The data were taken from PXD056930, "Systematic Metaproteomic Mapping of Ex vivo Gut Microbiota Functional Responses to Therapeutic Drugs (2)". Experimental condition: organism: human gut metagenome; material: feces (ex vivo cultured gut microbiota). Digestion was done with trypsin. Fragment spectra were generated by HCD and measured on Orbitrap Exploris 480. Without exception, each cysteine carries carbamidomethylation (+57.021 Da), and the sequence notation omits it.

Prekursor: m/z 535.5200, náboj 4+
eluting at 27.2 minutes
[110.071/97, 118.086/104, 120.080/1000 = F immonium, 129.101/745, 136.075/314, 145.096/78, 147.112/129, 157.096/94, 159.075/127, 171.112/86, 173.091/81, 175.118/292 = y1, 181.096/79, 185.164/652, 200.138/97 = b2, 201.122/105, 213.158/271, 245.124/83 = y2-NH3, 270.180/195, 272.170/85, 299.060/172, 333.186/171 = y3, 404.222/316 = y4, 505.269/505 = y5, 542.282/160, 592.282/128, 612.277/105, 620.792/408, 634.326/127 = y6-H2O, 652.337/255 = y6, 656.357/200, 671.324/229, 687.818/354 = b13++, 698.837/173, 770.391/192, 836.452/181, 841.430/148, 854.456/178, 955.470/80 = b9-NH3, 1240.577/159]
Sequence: KAISEAKDEDTADIFTAASR
Confidence: 90%
Mods: none | Formula: C90H147N25O35 | Precursor mass error: +0.8 ppm | Backbone bonds with an ion: 7 of 19 | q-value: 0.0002